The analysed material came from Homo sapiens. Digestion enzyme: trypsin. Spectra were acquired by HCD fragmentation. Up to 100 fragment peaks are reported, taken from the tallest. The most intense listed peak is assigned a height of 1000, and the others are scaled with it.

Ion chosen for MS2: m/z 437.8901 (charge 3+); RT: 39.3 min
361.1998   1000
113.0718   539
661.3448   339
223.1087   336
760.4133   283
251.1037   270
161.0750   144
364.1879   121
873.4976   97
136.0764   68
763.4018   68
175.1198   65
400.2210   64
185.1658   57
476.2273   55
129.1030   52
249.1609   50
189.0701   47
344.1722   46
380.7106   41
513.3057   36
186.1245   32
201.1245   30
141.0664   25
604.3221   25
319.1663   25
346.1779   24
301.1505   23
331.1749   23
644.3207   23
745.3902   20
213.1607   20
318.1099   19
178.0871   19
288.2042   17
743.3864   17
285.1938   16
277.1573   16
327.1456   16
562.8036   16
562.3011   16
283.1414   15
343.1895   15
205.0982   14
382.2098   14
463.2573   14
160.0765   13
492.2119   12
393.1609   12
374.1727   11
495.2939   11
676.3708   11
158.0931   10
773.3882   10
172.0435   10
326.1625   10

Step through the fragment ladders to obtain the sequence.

A precursor at m/z 437.8901 with charge 3+ means a neutral mass of 1310.648 Da.

y-ion series, C-terminus onward, starting at 19.018 (water plus a proton):
y1 175.1198: +156.1020 = R
y2 361.1998: +186.0800 = W
y3 476.2273: +115.0275 = D
y4 604.3221: +128.0948 = K
y5 661.3448: +57.0227 = G
y6 760.4133: +99.0685 = V
y7 873.4976: +113.0843 = L/I
Subtract the last y ion from the whole peptide (MH+): 438.16 = a gap (residues unknown)

These steps get as far as [gap 438.16]LVGKDWR, leaving the gaps open. L stands for leucine or isoleucine, which have the same mass.

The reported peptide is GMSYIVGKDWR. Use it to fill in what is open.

438.16 Da is GMSY, whose residues add up to 438.157.
Peptide mass: 1310.644 Da (calculated).

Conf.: 99%
Peaks accounted for:
imm. Y: 136.0764
y1-NH3: 158.0931
a2: 161.0750
y1: 175.1198
internal IV-CO: 185.1658
internal GK: 186.1245
b2: 189.0701
internal IV: 213.1607
internal SY-CO: 223.1087
internal YI-CO: 249.1609
internal SY: 251.1037
internal YI: 277.1573
internal VGK: 285.1938
internal GKD: 301.1505
y5++: 331.1749
y2-H2O: 343.1895
y2-NH3: 344.1722
internal SYI-H2O: 346.1779
y2: 361.1998
internal SYI: 364.1879
y6++: 380.7106
internal VGKD: 400.2210
internal SYIV: 463.2573
y3: 476.2273
y9++: 562.3011
y9++ M+1: 562.8036
y4: 604.3221
y5-NH3: 644.3207
y5: 661.3448
y6-NH3: 743.3864
y6: 760.4133
y7: 873.4976